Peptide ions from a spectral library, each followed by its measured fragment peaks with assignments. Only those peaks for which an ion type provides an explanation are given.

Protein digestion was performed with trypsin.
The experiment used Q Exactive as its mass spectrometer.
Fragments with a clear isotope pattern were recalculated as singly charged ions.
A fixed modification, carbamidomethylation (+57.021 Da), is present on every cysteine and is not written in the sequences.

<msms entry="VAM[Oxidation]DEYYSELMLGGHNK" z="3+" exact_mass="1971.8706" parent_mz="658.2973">
<m_z>102.0549 104.0527 110.0713 129.1019 130.0858 136.0752 143.1174 147.1123 171.1124 252.1091 261.1555 392.1109 398.2123 455.2353 512.2548 625.3405 756.3792 869.4610 1085.5262</m_z>
<y>30 20 100 56 39 88 56 57 28 16 25 20 20 12 73 65 38 21 17</y>
<assignment>"E immonium" "M immonium" "H immonium" "y1-H2O" "y1-NH3" "Y immonium" "a2" "y1" "b2" "GGH internal" "y2" "M[Oxidation]DE internal" "y3" "y4" "y5" "y6" "y7" "y8" "y10"</assignment>
</msms>
Posterior probability: 0.99

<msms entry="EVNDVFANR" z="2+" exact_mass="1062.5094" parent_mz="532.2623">
<m_z>102.0551 112.0867 120.0804 158.0922 175.1182 201.1223 202.0811 211.1062 229.1169 230.0763 272.1341 289.1609 325.1478 329.1436 343.1684 360.1964 440.1740 476.2088 490.2371 507.2649 606.3315 721.3604 835.4019</m_z>
<y>12 4 20 9 39 100 9 22 12 31 11 8 22 12 10 36 27 4 7 99 49 23 53</y>
<assignment>"a1" "R-NH3 immonium" "F immonium" "y1-NH3" "y1" "a2" "ND-CO internal" "b2-H2O" "b2" "ND internal" "y2-NH3" "y2" "b3-H2O" "VND internal" "y3-NH3" "y3" "b4-H2O" "NDVF internal" "y4-NH3" "y4" "y5" "y6" "y7"</assignment>
</msms>
Posterior probability: 0.99

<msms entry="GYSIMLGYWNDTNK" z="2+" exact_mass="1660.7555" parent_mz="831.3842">
<m_z>104.0530 129.1021 130.0862 136.0754 143.1176 147.1127 159.0911 171.1123 173.1283 193.0967 201.1228 217.1362 221.0916 245.1314 261.1566 290.1131 302.1516 308.1238 314.1526 332.1617 362.2022 393.2126 403.1959 421.2062 477.2278 591.2720 760.3215 777.3487 940.4080 997.4312 1110.5219 1241.5602</m_z>
<y>17 36 13 100 10 16 33 8 28 69 27 27 48 19 17 83 10 61 14 9 19 8 35 8 14 33 7 32 21 79 36 16</y>
<assignment>"M immonium" "y1-H2O" "y1-NH3" "Y immonium" "LG-CO internal" "y1" "W immonium" "LG internal" "SI-CO internal" "a2" "SI internal" "IM-CO internal" "b2" "IM internal" "y2" "b3-H2O" "MLG internal" "b3" "SIM-H2O internal" "SIM internal" "y3" "a4" "b4-H2O" "b4" "y4" "y5" "y6-NH3" "y6" "y7" "y8" "y9" "y10"</assignment>
</msms>
Posterior probability: 0.99

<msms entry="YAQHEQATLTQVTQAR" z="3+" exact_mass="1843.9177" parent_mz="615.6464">
<m_z>101.0709 110.0714 136.0754 158.0923 175.1185 187.1438 197.1287 207.1121 212.1019 215.1387 229.1302 230.1123 235.1079 246.1553 249.0986 267.1076 357.1874 374.2126 395.1679 414.6841 458.2371 465.2077 472.2281 475.2605 500.2226 574.3280 629.2666 684.3762 685.3629 702.3873 757.3271 803.4327 828.3611 911.3956 916.5233 929.4062 1143.5422</m_z>
<y>20 40 69 10 26 13 6 14 9 9 4 31 5 12 6 10 5 13 6 5 5 9 6 100 7 91 17 19 18 64 6 62 21 62 10 18 5</y>
<assignment>"Q immonium" "H immonium" "Y immonium" "y1-NH3" "y1" "TL-CO internal" "TL-H2O internal" "a2" "TQ-H2O internal" "TL internal" "y2-NH3" "TQ internal" "b2" "y2" "HE-H2O internal" "HE internal" "y3-NH3" "y3" "QHE internal" "b7^2" "y4-NH3" "b8^2" "a4" "y4" "b4" "y5" "b5" "y6-H2O" "y6-NH3" "y6" "b6" "y7" "b7" "b8-H2O" "y8" "b8" "b10"</assignment>
</msms>
Posterior probability: 0.99

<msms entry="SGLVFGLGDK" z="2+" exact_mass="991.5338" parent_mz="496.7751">
<m_z>117.0654 120.0803 129.1017 130.0856 143.1171 145.0600 147.1120 171.1118 185.1637 205.0964 213.1582 230.1483 240.1323 244.1297 258.1432 262.1391 286.1373 304.1638 319.1595 329.2173 343.1583 357.2108 417.2484 432.2451 489.2650 618.3240 636.3315 735.3987</m_z>
<y>8 61 51 24 12 13 42 12 26 4 4 6 9 4 78 14 4 7 39 6 6 4 4 10 37 4 100 55</y>
<assignment>"a2" "F immonium" "y1-H2O" "y1-NH3" "GL-CO internal" "b2" "y1" "GL internal" "LV-CO internal" "FG internal" "LV internal" "a3" "b3-H2O" "y2-H2O" "b3" "y2" "LGD internal" "VFG internal" "y3" "a4" "GLGD internal" "b4" "GLVF internal" "y4" "y5" "y6-H2O" "y6" "y7"</assignment>
</msms>
Posterior probability: 0.99